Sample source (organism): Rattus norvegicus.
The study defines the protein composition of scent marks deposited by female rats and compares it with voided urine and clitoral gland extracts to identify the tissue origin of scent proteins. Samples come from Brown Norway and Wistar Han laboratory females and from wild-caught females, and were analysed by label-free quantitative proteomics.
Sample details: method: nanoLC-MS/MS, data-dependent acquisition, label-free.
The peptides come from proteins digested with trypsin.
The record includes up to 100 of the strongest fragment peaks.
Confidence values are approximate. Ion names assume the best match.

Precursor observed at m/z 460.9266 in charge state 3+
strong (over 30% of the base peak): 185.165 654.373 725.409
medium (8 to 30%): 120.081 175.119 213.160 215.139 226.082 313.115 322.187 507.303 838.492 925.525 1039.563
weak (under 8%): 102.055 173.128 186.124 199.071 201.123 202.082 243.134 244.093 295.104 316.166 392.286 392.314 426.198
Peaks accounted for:
* 102.055 = immonium E
* 120.081 = immonium F
* 173.128 = SL-CO internal
* 175.119 = y1
* 185.165 = a2
* 201.123 = SL internal
* 202.082 = NS internal
* 213.160 = b2
* 215.139 = LE-CO internal
* 226.082 = EN-H2O internal
* 243.134 = LE internal
* 244.093 = EN internal
* 322.187 = y2
* 507.303 = y3
* 654.373 = y4
* 725.409 = y5
* 838.492 = y6
* 925.525 = y7
* 1039.563 = y8
Rank 1: VLENSLAFK[Carbamidomethyl]FR
Confidence in the match: good, 90%
Share of listed intensity explained: 88%
Protein: Alpha-2u globulin (Mup4l4, F7EMS3)
Taxon: Rattus norvegicus
Neutral mass: 1379.758 Da
Residues whose order the peaks leave open: V1-L2